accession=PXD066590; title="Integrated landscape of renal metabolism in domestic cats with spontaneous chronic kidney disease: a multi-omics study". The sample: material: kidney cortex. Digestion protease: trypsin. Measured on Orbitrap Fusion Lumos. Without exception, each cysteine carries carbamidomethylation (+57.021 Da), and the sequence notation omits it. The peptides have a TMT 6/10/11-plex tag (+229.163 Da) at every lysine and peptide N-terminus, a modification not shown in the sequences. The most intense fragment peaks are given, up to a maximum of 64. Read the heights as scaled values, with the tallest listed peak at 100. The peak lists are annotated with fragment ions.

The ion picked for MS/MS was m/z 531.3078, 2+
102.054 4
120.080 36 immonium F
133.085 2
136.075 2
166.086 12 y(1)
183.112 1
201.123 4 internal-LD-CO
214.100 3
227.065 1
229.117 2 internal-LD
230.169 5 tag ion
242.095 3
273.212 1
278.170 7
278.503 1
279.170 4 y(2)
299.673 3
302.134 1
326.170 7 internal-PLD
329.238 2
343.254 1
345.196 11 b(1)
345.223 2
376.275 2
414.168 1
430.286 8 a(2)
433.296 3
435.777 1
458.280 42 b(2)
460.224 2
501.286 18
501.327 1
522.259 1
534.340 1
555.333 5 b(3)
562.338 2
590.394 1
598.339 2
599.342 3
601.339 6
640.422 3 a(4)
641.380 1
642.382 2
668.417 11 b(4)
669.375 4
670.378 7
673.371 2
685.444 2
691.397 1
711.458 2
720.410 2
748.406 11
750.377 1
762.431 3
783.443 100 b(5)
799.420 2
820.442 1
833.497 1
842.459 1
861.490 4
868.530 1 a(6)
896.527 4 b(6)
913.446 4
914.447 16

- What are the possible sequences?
  DLPLDLF (prob. 95%)

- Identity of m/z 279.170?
  Ion: y(2). m/z: 279.170. Corresponds to the last 2 residues (LF), charge 1+.